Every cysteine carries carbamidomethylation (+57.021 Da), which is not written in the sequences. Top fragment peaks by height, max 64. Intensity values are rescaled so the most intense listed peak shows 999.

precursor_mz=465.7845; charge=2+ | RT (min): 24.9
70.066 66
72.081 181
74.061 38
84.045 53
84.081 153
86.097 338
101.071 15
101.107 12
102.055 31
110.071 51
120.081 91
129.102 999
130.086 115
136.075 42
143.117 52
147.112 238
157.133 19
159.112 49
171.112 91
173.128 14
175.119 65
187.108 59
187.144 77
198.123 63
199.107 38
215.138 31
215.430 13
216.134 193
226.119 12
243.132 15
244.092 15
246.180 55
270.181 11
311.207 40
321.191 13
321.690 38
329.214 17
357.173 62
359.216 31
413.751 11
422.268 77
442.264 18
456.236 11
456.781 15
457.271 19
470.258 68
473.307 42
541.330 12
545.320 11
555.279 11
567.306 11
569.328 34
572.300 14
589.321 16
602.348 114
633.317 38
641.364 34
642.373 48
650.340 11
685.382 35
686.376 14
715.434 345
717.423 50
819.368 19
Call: SKLENLVK (confidence 0.99)
Chemical formula: C41H75N11O13
Precursor error: -0.1 ppm
Share of listed intensity explained: 74%
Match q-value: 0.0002
Source protein: Phosphoribosylformylglycinamidine synthase (A0A7M7QV66)
Protein's organism: Nasonia vitripennis
Measured neutral mass: 929.554 Da
Order taken from the database: none
Peak annotations:
129.102,y1-H2O
715.434,y6
86.097,imm(L/I)
147.112,y1
216.134,b2
72.081,imm(V)
84.081,imm(K-NH3)
130.086,y1-NH3
602.348,y5
422.268,y7++
470.258,internal LENL
198.123,b2-H2O
357.173,internal LEN
246.180,y2
84.045,imm(E-H2O)
473.307,y4
311.207,b3-H2O
199.107,b2-NH3
685.382,b6
215.138,internal LE-CO
102.055,imm(E)
457.271,p-NH3++
329.214,b3
243.132,internal LE
244.092,internal EN
456.781,p-H2O++
572.300,b5
101.107,imm(K)
555.279,b5-NH3
413.751,y7-NH3++

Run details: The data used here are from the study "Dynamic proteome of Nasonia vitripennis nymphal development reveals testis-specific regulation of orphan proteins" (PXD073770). Sample source (organism): Nasonia vitripennis. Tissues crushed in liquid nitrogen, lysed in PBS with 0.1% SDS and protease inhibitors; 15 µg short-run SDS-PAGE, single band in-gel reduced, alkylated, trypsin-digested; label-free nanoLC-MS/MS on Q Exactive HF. Enzyme used for proteolysis: trypsin. Source instrument: Q Exactive HF.